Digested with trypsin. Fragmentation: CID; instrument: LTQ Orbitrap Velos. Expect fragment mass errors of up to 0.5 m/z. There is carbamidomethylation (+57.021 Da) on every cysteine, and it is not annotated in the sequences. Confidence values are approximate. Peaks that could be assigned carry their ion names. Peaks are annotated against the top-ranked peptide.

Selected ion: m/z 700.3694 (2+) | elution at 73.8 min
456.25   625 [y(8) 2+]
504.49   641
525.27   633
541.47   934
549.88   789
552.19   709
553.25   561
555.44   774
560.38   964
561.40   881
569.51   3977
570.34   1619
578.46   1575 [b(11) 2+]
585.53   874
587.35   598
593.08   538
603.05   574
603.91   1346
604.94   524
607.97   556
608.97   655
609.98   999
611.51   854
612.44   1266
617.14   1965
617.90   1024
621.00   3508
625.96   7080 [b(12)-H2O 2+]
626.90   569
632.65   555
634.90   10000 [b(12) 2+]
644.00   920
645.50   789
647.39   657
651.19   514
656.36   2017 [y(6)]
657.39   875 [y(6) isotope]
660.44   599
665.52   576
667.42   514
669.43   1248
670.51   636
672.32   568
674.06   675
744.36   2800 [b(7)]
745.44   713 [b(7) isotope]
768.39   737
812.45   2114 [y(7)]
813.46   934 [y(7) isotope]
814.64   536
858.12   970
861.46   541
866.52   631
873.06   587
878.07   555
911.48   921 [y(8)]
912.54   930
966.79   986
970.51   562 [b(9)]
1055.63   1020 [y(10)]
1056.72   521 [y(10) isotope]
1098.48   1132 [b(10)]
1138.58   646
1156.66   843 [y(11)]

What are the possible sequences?
WGTGSVRPEQGLL
Est. probability: 0.99

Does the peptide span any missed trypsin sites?
No missed sites.

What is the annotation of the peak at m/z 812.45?
The m/z 812.45 peak is y(7), meaning the last 7 residues (RPEQGLL), charge 1+.